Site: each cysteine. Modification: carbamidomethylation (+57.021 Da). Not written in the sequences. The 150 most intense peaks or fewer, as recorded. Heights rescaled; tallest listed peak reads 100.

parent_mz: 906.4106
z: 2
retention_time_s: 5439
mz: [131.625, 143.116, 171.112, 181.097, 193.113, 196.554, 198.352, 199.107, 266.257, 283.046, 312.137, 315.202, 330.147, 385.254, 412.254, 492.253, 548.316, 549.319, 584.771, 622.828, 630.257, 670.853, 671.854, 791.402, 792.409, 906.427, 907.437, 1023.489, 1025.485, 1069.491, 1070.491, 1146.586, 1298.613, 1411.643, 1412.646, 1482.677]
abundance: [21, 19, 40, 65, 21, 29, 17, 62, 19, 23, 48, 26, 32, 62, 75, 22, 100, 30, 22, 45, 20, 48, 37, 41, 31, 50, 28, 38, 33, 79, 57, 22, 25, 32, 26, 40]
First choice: PTMANDLYDQDYPIR
P(correct): 90%
Alternatives: none in contention
Modifications: none
Formula: C79H118N20O27S
Monoisotopic mass: 1810.8196 Da
Bonds covered: 8 of 14
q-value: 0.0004
Source protein: Glycine amidinotransferase (GATM, A0A671XX23)
Position in protein: 216-230
Order not shown by the fragments: P1-T2, N5-D6, Y8-D9, Q10-D11, P13-R15
Peak annotations:
385.254  y(3)
548.316  y(4)
791.402  y(6)
1069.491  y(8)
1411.643  y(11)
1482.677  y(12)
199.107  b(2)
330.147  b(3)
630.257  b(6)
181.097  b(2)-H2O
312.137  b(3)-H2O
171.112  a(2)
549.319  y(4) M+1
792.409  y(6) M+1
1070.491  y(8) M+1
1412.646  y(11) M+1

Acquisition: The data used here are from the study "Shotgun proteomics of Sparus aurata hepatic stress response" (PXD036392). In terms of species, the sample is from Sparus aurata. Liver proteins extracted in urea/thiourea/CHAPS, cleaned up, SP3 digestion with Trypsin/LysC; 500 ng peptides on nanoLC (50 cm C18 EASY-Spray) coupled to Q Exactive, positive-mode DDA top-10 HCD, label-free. Sample details: material: liver; trial: overcrowding; time: 54 days. Cleavage enzyme: trypsin. Spectra were acquired on Q Exactive.